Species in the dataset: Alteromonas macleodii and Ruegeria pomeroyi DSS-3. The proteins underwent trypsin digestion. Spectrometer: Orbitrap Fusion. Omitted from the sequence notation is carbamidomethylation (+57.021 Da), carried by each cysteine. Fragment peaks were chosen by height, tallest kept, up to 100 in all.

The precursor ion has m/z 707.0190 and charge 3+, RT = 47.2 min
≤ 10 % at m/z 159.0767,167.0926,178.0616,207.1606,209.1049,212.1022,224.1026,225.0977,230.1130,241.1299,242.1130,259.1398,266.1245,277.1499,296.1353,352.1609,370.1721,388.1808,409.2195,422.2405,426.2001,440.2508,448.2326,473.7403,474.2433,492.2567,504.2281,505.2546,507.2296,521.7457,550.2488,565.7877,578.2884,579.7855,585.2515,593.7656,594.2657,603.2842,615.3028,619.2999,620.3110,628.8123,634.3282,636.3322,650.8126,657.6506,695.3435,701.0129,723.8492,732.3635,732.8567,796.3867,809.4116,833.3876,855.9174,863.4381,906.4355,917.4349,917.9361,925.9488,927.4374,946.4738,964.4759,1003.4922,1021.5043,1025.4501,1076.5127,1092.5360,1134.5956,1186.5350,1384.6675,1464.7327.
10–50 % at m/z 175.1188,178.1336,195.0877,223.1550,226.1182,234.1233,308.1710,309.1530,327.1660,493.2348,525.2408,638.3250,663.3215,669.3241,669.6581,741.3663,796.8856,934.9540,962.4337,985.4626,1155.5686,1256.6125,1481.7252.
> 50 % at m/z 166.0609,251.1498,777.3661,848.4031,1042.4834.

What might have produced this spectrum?
IHGTTQPQTIGHAASNGCIR (99%)

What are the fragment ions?
175.12 → y1
448.23 → y3
505.25 → y4
619.30 → y5
777.37 → y7
848.40 → y8
985.46 → y9
493.23 → y9++
1042.48 → y10
521.75 → y10++
1155.57 → y11
578.29 → y11++
1256.61 → y12
628.81 → y12++
1384.67 → y13
1481.73 → y14
741.37 → y14++
855.92 → y16++
906.44 → y17++
934.95 → y18++
1003.49 → y19++
669.32 → y19+++
251.15 → b2
308.17 → b3
409.22 → b4
638.33 → b6
863.44 → b8
964.48 → b9
1134.60 → b11
636.33 → b12++
1025.45 → y10-NH3
732.36 → y14-H2O++
732.86 → y14-NH3++
796.39 → y15-H2O++
796.89 → y15-NH3++
925.95 → y18-H2O++
492.26 → b5-H2O
620.31 → b6-H2O
946.47 → b9-H2O
473.74 → b9-H2O++
223.16 → a2
701.01 → parent-H2O+++
159.08 → internal-GT
167.09 → internal-HG-CO
195.09 → internal-HG
209.10 → internal-HA
212.10 → internal-TQ-H2O
226.12 → internal-QP
230.11 → internal-TQ
266.12 → internal-GHA
296.14 → internal-HGT
309.15 → internal-TQP-H2O
327.17 → internal-TQP
388.18 → internal-GTTQ
440.25 → internal-PQTI
634.33 → internal-PQTIGH
669.66 → y19+++ 13C